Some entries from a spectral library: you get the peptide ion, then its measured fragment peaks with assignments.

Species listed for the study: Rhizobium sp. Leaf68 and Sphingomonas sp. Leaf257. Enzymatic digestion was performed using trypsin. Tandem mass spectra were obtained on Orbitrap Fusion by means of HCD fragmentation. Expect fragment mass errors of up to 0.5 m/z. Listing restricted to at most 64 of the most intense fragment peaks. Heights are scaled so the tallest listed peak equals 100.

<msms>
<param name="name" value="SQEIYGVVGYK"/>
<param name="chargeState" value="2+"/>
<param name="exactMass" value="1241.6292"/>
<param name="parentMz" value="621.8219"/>
<mz>120.1 129.1 130.1 136.1 147.1 175.1 181.1 188.1 198.1 199.1 207.1 215.2 216.1 217.1 228.1 241.1 303.2 310.1 320.1 327.1 328.1 334.2 345.2 346.2 354.3 367.2 377.1 393.3 394.2 405.3 413.2 430.2 441.2 448.3 458.2 463.2 466.3 467.2 476.3 489.2 490.2 512.2 562.3 565.4 569.4 595.3 603.5 604.3 605.3 611.4 619.7 636.3 639.3 690.4 691.3 692.3 707.3 785.4 786.4 898.5 899.4 1009.6 1027.6 1028.5</mz>
<i>8 9 4 10 9 5 28 4 7 21 5 7 100 4 5 5 7 12 5 5 24 4 68 5 4 34 4 4 4 4 10 7 7 5 9 5 29 4 5 11 5 4 5 7 15 5 4 8 4 4 6 7 4 5 9 6 5 91 22 35 11 8 53 15</i>
<annotation>"" "y1-H2O+" "" "Y immonium" "y1+" "" "" "a2+" "b2-H2O+" "b2-NH3+" "" "" "b2+" "" "" "" "" "y2+" "" "b3-H2O+" "b3-NH3+" "" "b3+" "" "" "y3+" "" "y7++" "" "" "" "a4+" "b4-NH3+" "y4-H2O+" "b4+" "" "y4+" "y4+ M+1" "" "" "" "" "" "y5+" "y10-H2O++" "" "" "b5-NH3+" "" "" "" "" "" "" "" "" "" "y7+" "y7+ M+1" "y8+" "y8+ M+1" "y9-H2O+" "y9+" "y9+ M+1"</annotation>
</msms>
Confidence: 99%

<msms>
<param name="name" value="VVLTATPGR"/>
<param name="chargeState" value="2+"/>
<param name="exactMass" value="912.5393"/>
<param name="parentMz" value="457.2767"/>
<mz>115.1 129.1 130.1 142.1 143.1 171.2 172.1 173.1 175.1 185.2 187.1 197.2 198.3 199.1 200.1 213.2 215.2 254.1 255.1 267.1 268.1 269.1 281.8 292.8 296.2 297.4 300.1 309.6 312.2 314.2 329.2 349.3 353.3 358.2 367.2 369.2 385.4 386.3 395.2 398.7 412.4 413.3 430.3 431.2 448.3 454.2 466.5 483.3 501.3 502.2 558.4 584.4 585.3 602.3 603.2 612.3 653.3 671.5 680.5 697.4 698.4 715.4 716.4 814.5</mz>
<i>3 3 2 2 3 100 5 2 6 5 11 4 2 62 2 4 11 2 2 2 3 3 5 5 3 2 2 2 20 2 18 10 2 2 2 3 2 4 3 7 2 5 22 2 2 2 3 9 47 4 5 6 2 78 9 8 2 6 2 13 5 93 11 4</i>
<annotation>"" "" "" "" "" "a2+" "" "" "y1+" "" "" "" "" "b2+" "" "" "y2-NH3+" "" "" "" "" "" "" "" "" "" "" "" "b3+" "" "y3+" "y7-H2O++" "" "" "" "" "" "" "b4-H2O+" "" "" "b4+" "y4+" "y4+ M+1" "prec-H2O++" "" "" "y5-H2O+" "y5+" "y5+ M+1" "" "y6-H2O+" "" "y6+" "y6+ M+1" "" "" "" "" "y7-H2O+" "" "y7+" "y7+ M+1" "y8+"</annotation>
</msms>
Confidence: 99%

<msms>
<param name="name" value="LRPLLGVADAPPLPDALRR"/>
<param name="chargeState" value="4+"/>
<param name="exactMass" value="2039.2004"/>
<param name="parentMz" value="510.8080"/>
<mz>120.1 129.1 136.1 141.1 157.0 175.1 183.1 185.2 187.1 211.1 253.1 258.3 270.2 326.0 345.6 361.3 364.2 375.4 379.1 410.7 421.1 430.8 440.0 455.5 460.6 464.5 469.2 469.9 473.2 474.6 480.4 486.6 493.0 502.3 508.5 515.4 518.0 519.0 520.3 525.5 530.3 531.3 553.5 554.5 574.3 577.4 593.5 602.4 611.0 622.4 637.5 643.5 646.5 650.4 651.5 695.6 721.6 722.5 749.5 750.5 775.4 888.5 889.5 935.7</mz>
<i>10 10 6 7 10 24 8 7 11 9 7 15 7 11 38 14 14 16 7 8 9 17 6 6 7 12 35 23 10 7 9 7 8 7 7 14 97 10 7 9 42 9 100 13 8 11 10 7 48 7 7 20 37 70 31 7 13 7 20 11 17 14 7 7</i>
<annotation>"" "" "" "" "y1-H2O+" "y1+" "" "" "" "" "b2-NH3+" "y4++" "b2+" "b6++" "y9+++" "" "y6++" "b7++" "" "b8++" "y7++" "" "" "" "" "y13+++" "y8++" "" "" "" "b4+" "" "" "" "" "y4+" "y9++" "" "" "" "" "" "y10++" "" "" "" "b5+" "" "y11++" "" "" "" "y12++" "b6+" "b6+ M+1" "" "a7+" "" "b7+" "b7+ M+1" "" "" "" "b9+"</annotation>
</msms>
Confidence: 99%